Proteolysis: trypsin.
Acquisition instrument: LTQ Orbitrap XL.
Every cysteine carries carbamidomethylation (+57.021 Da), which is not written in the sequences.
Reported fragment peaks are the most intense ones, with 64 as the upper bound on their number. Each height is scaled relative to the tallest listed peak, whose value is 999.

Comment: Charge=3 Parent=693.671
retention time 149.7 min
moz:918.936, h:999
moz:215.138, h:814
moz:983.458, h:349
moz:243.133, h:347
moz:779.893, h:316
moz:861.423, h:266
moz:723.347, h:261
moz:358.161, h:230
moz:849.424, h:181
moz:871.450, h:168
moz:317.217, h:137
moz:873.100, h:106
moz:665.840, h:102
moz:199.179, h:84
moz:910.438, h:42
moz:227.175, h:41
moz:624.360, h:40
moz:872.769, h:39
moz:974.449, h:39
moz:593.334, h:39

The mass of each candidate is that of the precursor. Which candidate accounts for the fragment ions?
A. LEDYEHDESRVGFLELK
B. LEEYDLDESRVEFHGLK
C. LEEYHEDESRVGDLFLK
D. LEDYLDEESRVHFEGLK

Answer: D
For the b and y ions, the match counts are 6 for A, 4 for B, 3 for C and 9 for D.

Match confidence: confident
Fragment assignments: a2 215.138; b2 243.133; y3 317.217; b3 358.161; y11^2 665.840; y12^2 723.347; y13^2 779.893; y14^2 861.423; y15^2 918.936; y16-H2O^2 974.449; y16^2 983.458